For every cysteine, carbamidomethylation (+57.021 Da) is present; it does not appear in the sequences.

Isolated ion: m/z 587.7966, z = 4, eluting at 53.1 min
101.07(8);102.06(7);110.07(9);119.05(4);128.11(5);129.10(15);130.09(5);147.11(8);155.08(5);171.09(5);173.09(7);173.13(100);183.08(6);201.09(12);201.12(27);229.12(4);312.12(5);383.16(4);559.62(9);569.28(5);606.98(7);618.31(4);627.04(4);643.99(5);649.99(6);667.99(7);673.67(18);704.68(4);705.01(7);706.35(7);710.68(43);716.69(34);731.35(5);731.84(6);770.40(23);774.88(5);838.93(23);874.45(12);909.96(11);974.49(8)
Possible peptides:
  TVEAEAAHGTVTRHYRMYQK - 0.90
Mods: none
Theoretical neutral mass: 2347.1491 Da
Precursor error: +3.5 ppm
Share of listed intensity explained: 74%
Species: Homo sapiens
Fragment matches: 101.07 [imm Q], 102.06 [imm E], 110.07 [imm H], 129.10 [y(1)-18], 130.09 [y(1)-17], 147.11 [y(1)], 173.09 [int(EA-28)], 173.13 [a(2)], 183.08 [int(EA-18)], 201.09 [int(EA)], 201.12 [b(2)], 229.12 [int(VE)], 559.62 [y(13)(3+)], 569.28 [y(4)], 606.98 [y(15)(3+)], 649.99 [y(16)(3+)], 673.67 [y(17)(3+)], 716.69 [y(18)(3+)], 770.40 [y(12)(2+)], 838.93 [y(13)(2+)], 874.45 [y(14)(2+)], 909.96 [y(15)(2+)], 974.49 [y(16)(2+)]

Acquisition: Organism of origin: Homo sapiens. The digest was prepared with trypsin. Fragmentation method: HCD.